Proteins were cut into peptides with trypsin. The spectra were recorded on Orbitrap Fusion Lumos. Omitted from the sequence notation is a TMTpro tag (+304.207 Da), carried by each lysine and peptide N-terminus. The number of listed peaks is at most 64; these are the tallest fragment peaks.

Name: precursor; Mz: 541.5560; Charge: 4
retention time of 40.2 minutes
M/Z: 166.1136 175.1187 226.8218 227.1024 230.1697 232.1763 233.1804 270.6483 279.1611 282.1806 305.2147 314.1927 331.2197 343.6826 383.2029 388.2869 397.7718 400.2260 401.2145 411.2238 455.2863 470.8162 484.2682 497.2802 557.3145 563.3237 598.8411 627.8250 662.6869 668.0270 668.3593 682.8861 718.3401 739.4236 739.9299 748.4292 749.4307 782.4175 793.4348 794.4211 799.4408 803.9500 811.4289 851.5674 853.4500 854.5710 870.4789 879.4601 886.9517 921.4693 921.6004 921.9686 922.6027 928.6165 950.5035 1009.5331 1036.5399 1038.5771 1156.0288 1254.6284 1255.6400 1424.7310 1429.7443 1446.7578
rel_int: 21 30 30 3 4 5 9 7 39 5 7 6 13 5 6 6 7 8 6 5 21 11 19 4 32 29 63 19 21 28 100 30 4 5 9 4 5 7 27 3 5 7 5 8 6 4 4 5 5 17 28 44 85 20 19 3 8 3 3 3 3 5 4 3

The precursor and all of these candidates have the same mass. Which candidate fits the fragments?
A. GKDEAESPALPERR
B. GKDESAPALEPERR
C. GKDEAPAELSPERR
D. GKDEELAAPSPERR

(B)
Counting the matched b and y ions gives 10 for A, 19 for B, 10 for C and 10 for D.

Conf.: 0.99
What each peak is:
* 175.1187 = y1
* 331.2197 = y2
* 166.1136 = y2²⁺
* 557.3145 = y4
* 279.1611 = y4²⁺
* 343.6826 = y5²⁺
* 799.4408 = y6
* 400.2260 = y6²⁺
* 870.4789 = y7
* 484.2682 = y8²⁺
* 1038.5771 = y9
* 627.8250 = y11²⁺
* 397.7718 = b2²⁺
* 455.2863 = b3²⁺
* 563.3237 = b5²⁺
* 598.8411 = b6²⁺
* 682.8861 = b8²⁺
* 739.4236 = b9²⁺
* 803.9500 = b10²⁺
* 314.1927 = y2-NH3
* 270.6483 = y4-NH3²⁺
* 782.4175 = y6-NH3
* 853.4500 = y7-NH3
* 950.5035 = y8-NH3
* 227.1024 = EP internal
* 282.1806 = PAL internal
* 383.2029 = PER internal
* 411.2238 = PALE internal
* 305.2147 = tag ion